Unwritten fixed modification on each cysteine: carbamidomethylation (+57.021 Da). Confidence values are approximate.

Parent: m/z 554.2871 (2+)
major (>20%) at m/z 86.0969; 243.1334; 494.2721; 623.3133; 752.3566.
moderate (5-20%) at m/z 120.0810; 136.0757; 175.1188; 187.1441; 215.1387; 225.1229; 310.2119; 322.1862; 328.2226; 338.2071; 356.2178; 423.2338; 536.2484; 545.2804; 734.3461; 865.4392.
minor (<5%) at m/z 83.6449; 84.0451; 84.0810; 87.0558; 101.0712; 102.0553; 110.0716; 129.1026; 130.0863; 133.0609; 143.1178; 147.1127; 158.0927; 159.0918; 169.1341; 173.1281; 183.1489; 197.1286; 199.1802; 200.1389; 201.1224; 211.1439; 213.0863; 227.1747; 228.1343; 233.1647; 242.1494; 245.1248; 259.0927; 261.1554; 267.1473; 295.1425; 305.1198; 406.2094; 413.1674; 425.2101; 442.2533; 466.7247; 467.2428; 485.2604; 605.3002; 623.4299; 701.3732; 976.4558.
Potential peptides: {"[Formyl]-LTIEEATFR": 0.70, "LT[Formyl]IEEATFR": 0.15}
Measured neutral mass: 1106.560 Da
Fragment matches for the leading candidate: 175.1188 y1 | 322.1862 y2 | 423.2338 y3 | 494.2721 y4 | 623.3133 y5 | 752.3566 y6 | 865.4392 y7 | 243.1334 b2 | 356.2178 b3 | 485.2604 b4 | 158.0927 y1-NH3 | 406.2094 y3-NH3 | 605.3002 y5-H2O | 734.3461 y6-H2O | 225.1229 b2-H2O | 338.2071 b3-H2O | 215.1387 a2 | 328.2226 a3 | 545.2804 precursor-H2O++ | 259.0927 EE internal | 84.0451 imm E-H2O | 86.0969 imm L/I | 102.0553 imm E | 120.0810 imm F

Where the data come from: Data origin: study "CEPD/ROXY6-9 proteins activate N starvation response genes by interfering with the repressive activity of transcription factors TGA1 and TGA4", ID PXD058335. Source species: Arabidopsis thaliana. Sample conditions: strain: Col-0; material: root; treatment: biotin 150 µM, 1 h; extract: streptavidin pull-down of biotinylated proteins. The protein sample was treated with trypsin for digestion. Mass spectrometer used: Q Exactive HF. Fragment peaks have been charge-reduced to 1+ wherever their charge could be determined.